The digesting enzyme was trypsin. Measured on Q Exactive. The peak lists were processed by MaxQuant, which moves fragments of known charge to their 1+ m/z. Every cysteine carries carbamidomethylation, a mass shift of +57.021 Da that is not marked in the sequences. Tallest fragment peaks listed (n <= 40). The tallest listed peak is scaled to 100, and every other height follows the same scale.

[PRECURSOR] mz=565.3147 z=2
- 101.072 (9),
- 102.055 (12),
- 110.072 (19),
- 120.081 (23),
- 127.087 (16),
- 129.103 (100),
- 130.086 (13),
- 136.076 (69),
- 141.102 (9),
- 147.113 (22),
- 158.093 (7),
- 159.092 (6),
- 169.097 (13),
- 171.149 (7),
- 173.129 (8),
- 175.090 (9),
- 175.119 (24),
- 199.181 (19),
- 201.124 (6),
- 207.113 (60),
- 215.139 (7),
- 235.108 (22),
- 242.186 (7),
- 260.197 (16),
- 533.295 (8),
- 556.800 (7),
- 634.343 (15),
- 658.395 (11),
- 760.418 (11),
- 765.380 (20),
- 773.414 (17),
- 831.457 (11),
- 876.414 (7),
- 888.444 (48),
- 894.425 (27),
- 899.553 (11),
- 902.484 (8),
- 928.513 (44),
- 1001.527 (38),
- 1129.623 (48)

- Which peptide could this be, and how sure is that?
  KLDDELLQR (very strong, 99%)

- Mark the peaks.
  y1 175.119
y5 658.395
y6 773.414
y7 888.444
y8 1001.527
b2 242.186
y1-NH3 158.093
parent-NH3++ 556.800
parent 1129.623
immonium Q 101.072
immonium E 102.055

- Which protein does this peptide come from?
  Chromatin target of PRMT1 protein C-terminal domain-containing protein (Tb06.28P18.110, Q585R3), residues 174 to 182.

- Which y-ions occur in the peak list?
  y1, y5, y6, y7 and y8.

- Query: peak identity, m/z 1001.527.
  m/z 1001.527 represents y8, namely the last 8 residues (LDDELLQR), charge 1+.

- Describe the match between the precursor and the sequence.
  The calculated value is m/z 565.3142, and the resulting error is +0.8 ppm.